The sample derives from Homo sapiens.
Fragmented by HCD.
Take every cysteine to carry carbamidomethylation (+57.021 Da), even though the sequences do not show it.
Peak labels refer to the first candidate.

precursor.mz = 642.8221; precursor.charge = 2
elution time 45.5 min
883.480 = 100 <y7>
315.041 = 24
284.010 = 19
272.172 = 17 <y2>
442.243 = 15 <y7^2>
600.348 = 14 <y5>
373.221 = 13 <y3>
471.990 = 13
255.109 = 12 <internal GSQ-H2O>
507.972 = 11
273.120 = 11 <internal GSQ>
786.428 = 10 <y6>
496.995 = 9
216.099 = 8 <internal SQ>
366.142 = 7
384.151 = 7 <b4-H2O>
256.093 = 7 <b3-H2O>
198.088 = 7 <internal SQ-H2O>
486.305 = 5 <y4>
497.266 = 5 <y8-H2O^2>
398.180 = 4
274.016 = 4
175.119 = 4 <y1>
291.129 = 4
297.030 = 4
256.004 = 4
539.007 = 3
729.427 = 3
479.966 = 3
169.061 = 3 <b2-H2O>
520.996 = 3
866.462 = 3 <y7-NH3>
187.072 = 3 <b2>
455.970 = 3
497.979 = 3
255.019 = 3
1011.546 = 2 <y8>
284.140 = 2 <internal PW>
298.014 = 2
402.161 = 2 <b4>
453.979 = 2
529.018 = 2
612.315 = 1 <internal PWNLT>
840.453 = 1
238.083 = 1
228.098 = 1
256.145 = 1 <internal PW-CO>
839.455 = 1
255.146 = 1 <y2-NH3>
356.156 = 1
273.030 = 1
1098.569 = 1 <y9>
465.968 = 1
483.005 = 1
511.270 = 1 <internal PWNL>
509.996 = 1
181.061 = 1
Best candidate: EGSQPWNLTPR, probability 0.99
Chemical formula: C56H85N17O18
Backbone bonds with an ion: 9 of 10
Organism: Homo sapiens